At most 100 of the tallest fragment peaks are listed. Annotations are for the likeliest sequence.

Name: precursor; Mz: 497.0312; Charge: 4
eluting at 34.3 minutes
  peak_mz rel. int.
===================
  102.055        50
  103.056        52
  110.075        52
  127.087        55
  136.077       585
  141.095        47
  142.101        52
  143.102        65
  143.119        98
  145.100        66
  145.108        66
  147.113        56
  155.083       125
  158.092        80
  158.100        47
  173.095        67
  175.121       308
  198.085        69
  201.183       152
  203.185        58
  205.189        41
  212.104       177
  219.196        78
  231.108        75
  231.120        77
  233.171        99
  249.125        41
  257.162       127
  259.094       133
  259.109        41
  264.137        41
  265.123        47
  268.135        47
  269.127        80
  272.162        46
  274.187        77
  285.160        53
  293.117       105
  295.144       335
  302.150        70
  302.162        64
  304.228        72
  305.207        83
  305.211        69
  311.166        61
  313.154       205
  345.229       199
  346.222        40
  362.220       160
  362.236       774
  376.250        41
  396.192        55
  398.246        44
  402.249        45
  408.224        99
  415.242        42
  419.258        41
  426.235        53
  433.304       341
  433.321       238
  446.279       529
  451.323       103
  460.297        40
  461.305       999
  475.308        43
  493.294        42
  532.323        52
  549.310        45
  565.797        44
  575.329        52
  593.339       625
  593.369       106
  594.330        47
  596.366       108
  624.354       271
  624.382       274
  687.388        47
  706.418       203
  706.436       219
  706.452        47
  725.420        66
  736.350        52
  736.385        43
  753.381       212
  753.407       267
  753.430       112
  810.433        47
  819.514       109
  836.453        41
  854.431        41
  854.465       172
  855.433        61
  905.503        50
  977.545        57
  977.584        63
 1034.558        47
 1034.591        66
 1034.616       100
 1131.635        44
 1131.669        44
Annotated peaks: {"y1": 175.121, "y2": 274.187, "y3": 345.229, "y4": 446.279, "y5": 593.339, "y6": 706.418, "y7": 819.514, "y9": 977.584, "y10": 1034.591, "y11": 1131.669, "b1": 362.236, "b2": 461.305, "b3": 624.354, "b4": 753.407, "b5": 854.465, "y1-NH3": 158.092, "y2-NH3": 257.162, "y5-H2O": 575.329, "b5-H2O": 836.453, "a2": 433.304, "a3": 596.366, "a4": 725.420, "internal PG-CO": 127.087, "internal PG": 155.083, "internal PGG": 212.104, "internal FT": 249.125, "internal GTI": 272.162, "internal YE": 293.117, "internal TPGG": 313.154, "internal PGGTI": 426.235, "immonium E": 102.055, "immonium Y": 136.077}
Potential peptides:
1. [+304.2054]-GVYETPGGTILFTAVR (0.99)
Monoisotopic mass: 1984.0936 Da
Explained intensity: 57%
Backbone bonds with an ion: 14 of 15
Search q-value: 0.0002

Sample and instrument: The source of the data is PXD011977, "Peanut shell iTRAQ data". Source species: Arachis hypogaea. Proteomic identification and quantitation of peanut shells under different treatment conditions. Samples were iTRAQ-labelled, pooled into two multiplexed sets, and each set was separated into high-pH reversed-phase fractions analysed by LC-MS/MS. Proteolytic enzyme: trypsin. The mass spectrometer used for acquisition was TripleTOF 5600.